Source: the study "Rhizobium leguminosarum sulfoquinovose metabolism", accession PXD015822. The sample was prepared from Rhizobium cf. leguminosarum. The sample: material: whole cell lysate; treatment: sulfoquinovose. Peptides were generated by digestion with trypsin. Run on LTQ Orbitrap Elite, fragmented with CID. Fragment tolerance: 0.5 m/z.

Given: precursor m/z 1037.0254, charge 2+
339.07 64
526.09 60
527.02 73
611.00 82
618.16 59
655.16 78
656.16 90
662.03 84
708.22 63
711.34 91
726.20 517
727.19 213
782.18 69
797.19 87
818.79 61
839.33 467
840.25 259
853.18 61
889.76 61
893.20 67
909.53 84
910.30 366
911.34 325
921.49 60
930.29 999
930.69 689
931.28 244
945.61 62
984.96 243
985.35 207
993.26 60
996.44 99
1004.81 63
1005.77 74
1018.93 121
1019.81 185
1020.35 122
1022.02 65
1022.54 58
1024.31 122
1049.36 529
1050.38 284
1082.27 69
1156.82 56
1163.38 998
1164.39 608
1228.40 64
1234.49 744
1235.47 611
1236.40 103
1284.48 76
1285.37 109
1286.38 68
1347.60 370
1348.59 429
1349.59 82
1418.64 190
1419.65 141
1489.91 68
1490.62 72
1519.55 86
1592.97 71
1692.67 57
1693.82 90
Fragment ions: {"611.00": "y5", "1049.36": "y9", "1163.38": "y10", "1234.49": "y11", "1418.64": "y13", "655.16": "b7", "839.33": "b9", "910.30": "b10", "1024.31": "b11", "1692.67": "b17", "893.20": "b10-NH3", "996.44": "a11", "726.20": "b8 or y6", "1347.60": "y12 or b14", "840.25": "b9 M+1", "1050.38": "y9 M+1", "1164.39": "y10 M+1", "1235.47": "y11 M+1", "1419.65": "y13 M+1"}
Shortlist:
1. ALQAAEAAIANPLLDETSM(ox)K (very strong)
PTMs: oxidation on M19
Chemical formula: C88H149N23O32S
Precursor error: -4.7 ppm
Share of listed intensity explained: 51%
Bond coverage: 6 of 19
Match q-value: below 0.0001
Precursor neutral mass: 2072.036 Da
Order taken from the database: A1-A7, A8-I9, P12-D15, E16-T17, S18-K20